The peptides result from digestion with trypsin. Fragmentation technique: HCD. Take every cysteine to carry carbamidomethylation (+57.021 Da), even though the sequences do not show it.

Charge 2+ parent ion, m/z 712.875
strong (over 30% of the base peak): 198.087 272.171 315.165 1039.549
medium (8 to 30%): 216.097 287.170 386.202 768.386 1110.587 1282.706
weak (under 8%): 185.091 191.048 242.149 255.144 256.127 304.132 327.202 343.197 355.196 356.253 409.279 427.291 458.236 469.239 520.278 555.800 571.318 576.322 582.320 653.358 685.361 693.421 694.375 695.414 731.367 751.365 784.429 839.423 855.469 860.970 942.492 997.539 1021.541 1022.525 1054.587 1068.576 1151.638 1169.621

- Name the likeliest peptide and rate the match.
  {"(carb)-TAVAPSAVNLADPR": "99%"}

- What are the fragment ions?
  272.171 -> y2 | 1039.549 -> y10 | 315.165 -> b3 | 198.087 -> b2-H2O | 287.170 -> a3 | 216.097 -> b2 | 1110.587 -> y11 | 386.202 -> b4 | 520.278 -> y10^2+ | 685.361 -> y6 | 784.429 -> y7 | 942.492 -> y9 | 855.469 -> y8 | 355.196 -> int. VAPS | 582.320 -> int. PSAVNL | 256.127 -> int. APS | 1022.525 -> y10-NH3 | 458.236 -> y4 | 242.149 -> int. AVA | 327.202 -> int. VNL | 255.144 -> y2-NH3 | 571.318 -> y5 | 469.239 -> int. PSAVN | 555.800 -> y11^2+ | 185.091 -> int. PS

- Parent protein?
  Serine/arginine repetitive matrix protein 2 (SRRM2, Q9UQ35), residues 2275 to 2288.

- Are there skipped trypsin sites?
  The peptide contains none.